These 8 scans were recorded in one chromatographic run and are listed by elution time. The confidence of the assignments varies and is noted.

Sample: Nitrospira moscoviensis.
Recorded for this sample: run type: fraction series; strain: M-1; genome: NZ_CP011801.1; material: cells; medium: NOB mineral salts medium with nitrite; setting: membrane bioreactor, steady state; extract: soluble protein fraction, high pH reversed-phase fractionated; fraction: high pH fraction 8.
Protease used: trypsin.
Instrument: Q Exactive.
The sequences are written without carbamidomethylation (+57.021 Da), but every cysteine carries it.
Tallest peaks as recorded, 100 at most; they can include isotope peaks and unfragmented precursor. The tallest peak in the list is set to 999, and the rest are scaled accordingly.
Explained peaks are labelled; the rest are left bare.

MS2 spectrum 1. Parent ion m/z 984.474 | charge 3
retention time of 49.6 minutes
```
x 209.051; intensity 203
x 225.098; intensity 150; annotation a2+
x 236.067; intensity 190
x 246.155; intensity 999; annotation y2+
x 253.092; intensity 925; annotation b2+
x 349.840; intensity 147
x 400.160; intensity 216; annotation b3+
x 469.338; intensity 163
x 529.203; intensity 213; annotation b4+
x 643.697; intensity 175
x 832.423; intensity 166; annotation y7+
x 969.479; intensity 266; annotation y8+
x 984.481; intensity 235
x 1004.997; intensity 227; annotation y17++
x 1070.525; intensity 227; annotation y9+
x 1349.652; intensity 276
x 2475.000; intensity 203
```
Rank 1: DHFEAILDHKKEEMGVTHETQLDAR with an M+2 precursor, probability 90%
Monoisotopic mass: 2948.4087 Da | Intensity explained: 68% | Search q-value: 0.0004 | Observed mass: 2950.400 Da (M+2 peak)

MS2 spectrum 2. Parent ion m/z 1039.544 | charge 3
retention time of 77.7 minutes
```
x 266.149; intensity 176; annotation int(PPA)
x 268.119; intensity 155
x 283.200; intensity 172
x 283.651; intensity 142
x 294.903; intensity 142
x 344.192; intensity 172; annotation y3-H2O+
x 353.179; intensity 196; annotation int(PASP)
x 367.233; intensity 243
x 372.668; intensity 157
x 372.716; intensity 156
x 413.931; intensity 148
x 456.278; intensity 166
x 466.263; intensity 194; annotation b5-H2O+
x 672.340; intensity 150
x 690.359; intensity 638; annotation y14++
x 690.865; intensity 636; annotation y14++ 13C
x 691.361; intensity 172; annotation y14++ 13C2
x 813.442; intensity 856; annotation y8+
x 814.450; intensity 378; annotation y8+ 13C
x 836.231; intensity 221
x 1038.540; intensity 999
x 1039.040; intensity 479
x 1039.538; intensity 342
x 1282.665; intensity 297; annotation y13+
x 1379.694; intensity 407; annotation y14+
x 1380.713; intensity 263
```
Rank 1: ELGLAPLPAVTTTESPASPPATEAPPSAVQSK with an M+2 precursor, probability 60% or something else, probability 40%
Observed mass: 3115.610 Da (M+2 peak)

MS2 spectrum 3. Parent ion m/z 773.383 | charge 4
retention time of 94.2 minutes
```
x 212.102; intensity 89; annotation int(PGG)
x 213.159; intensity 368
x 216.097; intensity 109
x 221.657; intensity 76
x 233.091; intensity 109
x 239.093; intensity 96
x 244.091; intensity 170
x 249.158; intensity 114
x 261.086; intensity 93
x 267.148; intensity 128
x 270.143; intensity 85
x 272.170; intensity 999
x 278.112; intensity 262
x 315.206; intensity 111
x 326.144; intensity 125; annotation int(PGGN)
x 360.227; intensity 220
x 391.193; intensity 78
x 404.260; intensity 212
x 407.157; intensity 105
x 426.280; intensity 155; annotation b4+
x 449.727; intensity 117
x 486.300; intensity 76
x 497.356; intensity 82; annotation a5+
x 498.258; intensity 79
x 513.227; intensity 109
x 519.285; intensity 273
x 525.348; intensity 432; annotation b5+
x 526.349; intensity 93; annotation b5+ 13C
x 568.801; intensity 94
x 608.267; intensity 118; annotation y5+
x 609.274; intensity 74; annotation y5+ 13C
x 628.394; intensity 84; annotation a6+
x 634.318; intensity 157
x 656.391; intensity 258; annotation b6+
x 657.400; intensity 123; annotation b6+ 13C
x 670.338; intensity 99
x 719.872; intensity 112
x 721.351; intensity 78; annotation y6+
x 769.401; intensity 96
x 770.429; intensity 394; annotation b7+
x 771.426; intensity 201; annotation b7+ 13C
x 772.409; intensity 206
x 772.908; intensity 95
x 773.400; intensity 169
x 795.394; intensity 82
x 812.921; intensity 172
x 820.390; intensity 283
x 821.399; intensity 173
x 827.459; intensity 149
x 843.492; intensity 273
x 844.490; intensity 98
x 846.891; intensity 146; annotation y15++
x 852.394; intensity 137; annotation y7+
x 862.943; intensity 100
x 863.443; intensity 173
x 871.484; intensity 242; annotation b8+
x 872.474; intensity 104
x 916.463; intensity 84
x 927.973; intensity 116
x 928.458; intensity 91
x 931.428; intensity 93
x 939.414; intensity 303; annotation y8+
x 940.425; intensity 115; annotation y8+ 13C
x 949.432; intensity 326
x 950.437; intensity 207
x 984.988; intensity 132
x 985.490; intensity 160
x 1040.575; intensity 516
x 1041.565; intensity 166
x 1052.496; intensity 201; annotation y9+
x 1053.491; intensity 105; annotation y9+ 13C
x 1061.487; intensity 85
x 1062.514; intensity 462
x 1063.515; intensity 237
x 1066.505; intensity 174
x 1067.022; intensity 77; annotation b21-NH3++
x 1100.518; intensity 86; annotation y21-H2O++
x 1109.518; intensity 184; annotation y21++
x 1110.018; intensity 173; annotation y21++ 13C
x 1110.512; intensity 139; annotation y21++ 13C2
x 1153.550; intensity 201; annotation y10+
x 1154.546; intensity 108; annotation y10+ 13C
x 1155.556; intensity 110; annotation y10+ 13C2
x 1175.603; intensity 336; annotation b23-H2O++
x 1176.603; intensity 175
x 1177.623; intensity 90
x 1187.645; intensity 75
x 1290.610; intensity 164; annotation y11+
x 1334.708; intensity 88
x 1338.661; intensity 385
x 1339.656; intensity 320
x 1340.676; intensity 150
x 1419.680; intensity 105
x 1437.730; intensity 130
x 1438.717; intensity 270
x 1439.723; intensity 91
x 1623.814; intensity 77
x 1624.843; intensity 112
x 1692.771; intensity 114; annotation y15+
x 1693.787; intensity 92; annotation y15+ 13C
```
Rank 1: RGIVVMNTPGGNTVTTAEHTLSMICAMAR with an M+2 precursor, probability 98%
Monoisotopic mass: 3087.5086 Da | Intensity explained: 32% | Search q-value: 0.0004 | Observed mass: 3089.503 Da (M+2 peak)

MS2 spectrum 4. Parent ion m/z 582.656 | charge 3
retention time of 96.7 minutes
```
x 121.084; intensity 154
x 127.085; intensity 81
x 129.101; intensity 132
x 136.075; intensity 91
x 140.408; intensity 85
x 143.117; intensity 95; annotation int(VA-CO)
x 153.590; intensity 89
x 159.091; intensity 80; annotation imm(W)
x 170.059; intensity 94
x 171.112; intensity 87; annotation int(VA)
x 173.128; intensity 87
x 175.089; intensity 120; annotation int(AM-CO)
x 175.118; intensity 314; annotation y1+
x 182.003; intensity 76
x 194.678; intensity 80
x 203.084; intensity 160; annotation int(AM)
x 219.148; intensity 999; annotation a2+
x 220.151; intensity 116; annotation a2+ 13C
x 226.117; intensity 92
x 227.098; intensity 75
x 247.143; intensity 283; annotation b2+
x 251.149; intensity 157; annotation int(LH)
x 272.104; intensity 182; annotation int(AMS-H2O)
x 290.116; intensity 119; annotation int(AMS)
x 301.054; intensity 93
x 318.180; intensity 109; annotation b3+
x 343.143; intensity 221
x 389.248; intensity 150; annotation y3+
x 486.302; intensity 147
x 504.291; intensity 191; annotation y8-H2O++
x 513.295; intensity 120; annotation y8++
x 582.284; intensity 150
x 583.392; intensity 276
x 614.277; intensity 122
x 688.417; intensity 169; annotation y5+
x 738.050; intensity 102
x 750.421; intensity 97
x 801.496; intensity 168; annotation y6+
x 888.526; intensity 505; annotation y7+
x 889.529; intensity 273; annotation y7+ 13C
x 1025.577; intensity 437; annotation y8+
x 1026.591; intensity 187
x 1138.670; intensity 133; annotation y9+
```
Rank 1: FVAMSALHSLWILTR with an M+1 precursor, probability 99%
Monoisotopic mass: 1743.9494 Da | Intensity explained: 66% | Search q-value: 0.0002 | Observed mass: 1744.946 Da (M+1 peak)

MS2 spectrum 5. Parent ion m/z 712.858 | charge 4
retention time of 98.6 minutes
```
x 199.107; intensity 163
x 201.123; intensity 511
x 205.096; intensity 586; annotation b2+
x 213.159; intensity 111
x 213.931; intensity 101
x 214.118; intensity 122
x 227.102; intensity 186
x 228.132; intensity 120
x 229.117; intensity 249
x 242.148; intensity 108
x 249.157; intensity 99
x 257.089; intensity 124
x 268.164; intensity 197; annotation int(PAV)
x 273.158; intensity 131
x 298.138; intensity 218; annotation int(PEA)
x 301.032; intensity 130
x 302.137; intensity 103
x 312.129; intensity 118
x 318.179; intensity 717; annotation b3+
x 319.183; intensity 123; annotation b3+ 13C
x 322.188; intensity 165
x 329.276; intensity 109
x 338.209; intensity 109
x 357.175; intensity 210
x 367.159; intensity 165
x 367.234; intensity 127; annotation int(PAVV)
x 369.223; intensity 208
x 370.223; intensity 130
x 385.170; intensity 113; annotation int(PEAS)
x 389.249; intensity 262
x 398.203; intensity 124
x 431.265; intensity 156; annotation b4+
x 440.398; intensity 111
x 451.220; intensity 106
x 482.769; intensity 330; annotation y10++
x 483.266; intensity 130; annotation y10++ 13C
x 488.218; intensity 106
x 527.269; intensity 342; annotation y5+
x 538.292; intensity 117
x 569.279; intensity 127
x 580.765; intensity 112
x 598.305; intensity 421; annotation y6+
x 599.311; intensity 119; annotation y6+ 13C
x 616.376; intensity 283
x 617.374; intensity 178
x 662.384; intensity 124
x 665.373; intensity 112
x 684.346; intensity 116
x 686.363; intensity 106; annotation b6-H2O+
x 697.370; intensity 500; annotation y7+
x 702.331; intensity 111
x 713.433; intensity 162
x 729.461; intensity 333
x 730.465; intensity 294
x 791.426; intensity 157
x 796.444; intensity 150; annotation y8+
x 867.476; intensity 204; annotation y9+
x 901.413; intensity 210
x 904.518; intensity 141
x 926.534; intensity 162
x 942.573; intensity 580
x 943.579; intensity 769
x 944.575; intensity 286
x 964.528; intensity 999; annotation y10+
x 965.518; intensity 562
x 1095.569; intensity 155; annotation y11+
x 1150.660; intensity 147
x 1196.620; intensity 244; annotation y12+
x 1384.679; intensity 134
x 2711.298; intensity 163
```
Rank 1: GFLLWSVDYPEASSVTMPAVVASGHAR with an M+1 precursor, probability 90%
Monoisotopic mass: 2846.4061 Da | Intensity explained: 38% | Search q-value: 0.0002 | Observed mass: 2847.403 Da (M+1 peak)

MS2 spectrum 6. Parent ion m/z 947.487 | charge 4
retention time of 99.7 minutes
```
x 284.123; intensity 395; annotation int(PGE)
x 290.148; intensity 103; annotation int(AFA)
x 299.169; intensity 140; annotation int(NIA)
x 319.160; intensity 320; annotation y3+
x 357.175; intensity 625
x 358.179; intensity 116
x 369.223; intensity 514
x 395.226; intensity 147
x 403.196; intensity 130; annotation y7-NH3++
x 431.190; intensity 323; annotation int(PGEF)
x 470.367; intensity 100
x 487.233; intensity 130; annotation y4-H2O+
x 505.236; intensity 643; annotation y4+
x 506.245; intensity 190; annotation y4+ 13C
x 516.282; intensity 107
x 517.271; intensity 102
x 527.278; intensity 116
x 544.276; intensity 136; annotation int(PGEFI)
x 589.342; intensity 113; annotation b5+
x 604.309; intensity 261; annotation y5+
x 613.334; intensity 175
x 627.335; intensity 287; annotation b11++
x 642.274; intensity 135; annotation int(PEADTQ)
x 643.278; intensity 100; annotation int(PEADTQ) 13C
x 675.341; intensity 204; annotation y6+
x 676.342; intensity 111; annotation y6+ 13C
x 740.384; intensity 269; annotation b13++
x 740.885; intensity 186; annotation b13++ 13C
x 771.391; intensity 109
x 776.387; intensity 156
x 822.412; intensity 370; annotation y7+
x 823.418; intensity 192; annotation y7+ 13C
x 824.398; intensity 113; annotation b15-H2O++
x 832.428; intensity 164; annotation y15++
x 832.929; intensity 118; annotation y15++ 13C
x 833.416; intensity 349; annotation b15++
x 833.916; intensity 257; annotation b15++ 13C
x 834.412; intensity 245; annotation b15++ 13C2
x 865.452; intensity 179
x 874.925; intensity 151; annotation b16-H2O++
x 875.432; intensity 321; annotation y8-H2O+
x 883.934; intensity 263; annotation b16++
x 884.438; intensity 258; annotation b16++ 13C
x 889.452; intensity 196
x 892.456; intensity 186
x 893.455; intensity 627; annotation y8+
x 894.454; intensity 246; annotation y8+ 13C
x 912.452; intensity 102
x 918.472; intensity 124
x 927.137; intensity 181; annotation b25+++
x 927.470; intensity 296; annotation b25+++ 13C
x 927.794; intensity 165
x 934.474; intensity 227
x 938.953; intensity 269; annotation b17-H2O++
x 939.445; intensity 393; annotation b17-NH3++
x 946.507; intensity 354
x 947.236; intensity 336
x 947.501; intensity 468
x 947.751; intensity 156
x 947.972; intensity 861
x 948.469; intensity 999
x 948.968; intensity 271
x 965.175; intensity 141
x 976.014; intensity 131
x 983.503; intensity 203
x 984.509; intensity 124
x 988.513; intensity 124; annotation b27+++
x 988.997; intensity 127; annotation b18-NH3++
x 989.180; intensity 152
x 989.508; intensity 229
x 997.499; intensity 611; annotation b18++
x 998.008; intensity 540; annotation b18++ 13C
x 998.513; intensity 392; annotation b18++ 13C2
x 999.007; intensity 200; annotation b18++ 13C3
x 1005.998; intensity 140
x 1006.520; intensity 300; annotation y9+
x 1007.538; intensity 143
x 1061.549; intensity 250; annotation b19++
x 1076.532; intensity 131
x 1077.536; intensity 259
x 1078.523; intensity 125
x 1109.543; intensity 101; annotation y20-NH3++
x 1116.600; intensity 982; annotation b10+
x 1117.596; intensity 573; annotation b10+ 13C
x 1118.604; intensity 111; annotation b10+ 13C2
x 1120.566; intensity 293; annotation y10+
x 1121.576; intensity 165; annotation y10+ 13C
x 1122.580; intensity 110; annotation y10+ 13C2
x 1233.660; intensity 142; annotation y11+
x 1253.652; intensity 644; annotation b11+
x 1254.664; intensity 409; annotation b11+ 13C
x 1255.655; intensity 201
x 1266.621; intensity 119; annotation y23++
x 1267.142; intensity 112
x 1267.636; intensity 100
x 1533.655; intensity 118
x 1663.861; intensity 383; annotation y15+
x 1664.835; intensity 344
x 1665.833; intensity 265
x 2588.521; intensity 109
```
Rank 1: VVFSRPLTTDHPEADTQVKPGEFINIAFAVWDGK with an M+2 precursor, probability 99%
Monoisotopic mass: 3783.9261 Da | Intensity explained: 61% | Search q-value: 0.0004 | Observed mass: 3785.919 Da (M+2 peak)

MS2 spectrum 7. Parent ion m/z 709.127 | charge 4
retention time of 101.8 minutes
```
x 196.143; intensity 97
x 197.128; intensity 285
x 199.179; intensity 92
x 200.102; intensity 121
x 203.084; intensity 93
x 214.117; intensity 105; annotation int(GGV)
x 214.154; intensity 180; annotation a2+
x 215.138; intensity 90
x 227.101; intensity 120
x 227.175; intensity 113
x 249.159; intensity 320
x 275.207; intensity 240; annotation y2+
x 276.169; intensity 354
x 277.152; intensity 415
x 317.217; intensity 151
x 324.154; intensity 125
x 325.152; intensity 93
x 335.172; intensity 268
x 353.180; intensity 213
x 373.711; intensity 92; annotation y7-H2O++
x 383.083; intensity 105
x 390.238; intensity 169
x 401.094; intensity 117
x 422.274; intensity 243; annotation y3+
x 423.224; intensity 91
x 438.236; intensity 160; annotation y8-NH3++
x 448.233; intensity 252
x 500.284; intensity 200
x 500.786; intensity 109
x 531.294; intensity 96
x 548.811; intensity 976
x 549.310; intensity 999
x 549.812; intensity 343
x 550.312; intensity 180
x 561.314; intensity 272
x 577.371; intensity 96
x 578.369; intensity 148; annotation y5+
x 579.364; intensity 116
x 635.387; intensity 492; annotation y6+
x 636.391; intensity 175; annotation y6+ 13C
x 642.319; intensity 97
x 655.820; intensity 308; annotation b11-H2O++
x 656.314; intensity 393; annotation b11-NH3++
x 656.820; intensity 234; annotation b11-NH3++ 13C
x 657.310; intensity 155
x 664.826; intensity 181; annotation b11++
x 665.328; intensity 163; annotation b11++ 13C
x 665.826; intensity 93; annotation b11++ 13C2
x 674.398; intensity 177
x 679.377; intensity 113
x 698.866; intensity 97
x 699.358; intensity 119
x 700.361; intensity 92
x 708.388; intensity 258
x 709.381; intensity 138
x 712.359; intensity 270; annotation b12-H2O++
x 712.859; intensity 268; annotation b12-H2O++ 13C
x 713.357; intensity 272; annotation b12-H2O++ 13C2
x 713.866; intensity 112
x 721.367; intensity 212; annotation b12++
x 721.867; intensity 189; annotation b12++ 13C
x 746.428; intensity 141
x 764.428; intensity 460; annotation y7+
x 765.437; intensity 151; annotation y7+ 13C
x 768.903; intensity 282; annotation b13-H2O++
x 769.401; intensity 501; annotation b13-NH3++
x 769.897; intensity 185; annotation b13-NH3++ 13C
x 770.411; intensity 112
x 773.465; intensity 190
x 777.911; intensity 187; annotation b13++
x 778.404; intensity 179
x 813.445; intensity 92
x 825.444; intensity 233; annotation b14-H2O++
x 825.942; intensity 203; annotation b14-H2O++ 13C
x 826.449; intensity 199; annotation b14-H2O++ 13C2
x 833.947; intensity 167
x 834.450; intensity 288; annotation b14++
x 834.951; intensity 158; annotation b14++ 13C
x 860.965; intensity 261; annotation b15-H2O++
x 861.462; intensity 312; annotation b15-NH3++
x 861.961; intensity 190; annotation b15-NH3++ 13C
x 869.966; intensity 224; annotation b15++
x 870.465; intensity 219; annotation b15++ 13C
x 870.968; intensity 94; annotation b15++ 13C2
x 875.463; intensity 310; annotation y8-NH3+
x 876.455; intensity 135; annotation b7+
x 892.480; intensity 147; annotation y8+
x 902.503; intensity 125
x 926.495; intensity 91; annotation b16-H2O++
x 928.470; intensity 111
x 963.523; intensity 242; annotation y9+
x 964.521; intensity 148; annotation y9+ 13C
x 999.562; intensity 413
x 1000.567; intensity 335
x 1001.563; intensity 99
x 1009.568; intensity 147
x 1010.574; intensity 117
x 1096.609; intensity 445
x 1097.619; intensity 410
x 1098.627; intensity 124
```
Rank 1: QLKDDYLSVEHILLAMAQEGGVFKK with an M+1 precursor, probability 99%
Monoisotopic mass: 2831.4892 Da | Intensity explained: 45% | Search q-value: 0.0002 | Observed mass: 2832.479 Da (M+1 peak)

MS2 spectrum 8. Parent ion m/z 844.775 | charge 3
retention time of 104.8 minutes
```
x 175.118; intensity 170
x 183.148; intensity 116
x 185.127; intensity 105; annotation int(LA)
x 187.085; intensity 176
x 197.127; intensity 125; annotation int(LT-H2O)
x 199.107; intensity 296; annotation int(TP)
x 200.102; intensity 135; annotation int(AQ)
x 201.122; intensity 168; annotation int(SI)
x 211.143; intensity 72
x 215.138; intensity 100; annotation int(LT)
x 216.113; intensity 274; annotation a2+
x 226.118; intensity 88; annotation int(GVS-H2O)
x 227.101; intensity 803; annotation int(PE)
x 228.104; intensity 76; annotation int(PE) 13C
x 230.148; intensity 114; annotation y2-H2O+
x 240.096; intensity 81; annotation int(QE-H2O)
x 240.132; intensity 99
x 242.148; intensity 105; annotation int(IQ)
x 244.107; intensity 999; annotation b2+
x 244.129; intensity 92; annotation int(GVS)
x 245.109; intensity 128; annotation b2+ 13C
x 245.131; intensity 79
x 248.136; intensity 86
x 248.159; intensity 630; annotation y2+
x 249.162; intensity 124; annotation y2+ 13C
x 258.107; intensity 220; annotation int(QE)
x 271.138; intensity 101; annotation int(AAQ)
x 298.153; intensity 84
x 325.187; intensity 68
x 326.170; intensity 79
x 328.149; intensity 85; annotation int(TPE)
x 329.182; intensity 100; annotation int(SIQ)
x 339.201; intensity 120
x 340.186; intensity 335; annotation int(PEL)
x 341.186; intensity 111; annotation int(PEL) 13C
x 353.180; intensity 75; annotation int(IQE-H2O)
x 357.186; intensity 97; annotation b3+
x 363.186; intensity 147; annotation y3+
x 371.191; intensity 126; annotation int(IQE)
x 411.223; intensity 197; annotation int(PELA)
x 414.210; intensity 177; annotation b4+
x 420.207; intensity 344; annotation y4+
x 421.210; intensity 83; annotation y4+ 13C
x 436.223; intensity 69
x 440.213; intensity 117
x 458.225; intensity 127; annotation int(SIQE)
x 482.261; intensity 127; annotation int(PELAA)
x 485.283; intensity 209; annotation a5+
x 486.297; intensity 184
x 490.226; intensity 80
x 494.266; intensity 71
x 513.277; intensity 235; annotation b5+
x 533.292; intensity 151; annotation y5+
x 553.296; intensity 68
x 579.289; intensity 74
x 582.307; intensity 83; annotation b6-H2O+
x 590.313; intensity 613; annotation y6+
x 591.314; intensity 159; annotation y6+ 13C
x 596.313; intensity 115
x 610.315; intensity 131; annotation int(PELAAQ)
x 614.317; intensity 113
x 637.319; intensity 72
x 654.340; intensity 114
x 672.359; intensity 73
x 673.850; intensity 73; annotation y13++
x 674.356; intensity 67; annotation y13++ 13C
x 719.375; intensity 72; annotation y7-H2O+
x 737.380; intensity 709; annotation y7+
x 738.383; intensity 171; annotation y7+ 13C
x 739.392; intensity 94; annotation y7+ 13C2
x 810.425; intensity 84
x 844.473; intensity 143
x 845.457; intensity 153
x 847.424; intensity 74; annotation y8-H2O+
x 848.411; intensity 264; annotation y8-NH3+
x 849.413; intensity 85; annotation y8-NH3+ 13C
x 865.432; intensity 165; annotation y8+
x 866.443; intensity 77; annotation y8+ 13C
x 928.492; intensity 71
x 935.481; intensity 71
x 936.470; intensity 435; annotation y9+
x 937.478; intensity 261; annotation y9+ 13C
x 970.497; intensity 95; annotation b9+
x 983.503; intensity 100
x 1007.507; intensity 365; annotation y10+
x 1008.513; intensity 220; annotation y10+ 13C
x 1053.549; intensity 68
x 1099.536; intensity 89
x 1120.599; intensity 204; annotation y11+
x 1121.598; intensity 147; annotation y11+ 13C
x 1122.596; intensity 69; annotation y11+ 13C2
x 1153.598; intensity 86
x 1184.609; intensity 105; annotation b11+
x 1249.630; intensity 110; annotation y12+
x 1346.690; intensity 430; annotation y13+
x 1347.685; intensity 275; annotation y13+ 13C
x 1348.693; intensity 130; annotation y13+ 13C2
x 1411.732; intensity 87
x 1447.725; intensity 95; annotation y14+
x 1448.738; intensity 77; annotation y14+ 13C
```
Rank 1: GWLGVSIQELTPELAAQFGLGDTK with an M+2 precursor, probability 99%
Monoisotopic mass: 2529.3115 Da | Intensity explained: 80% | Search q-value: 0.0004 | Observed mass: 2531.303 Da (M+2 peak)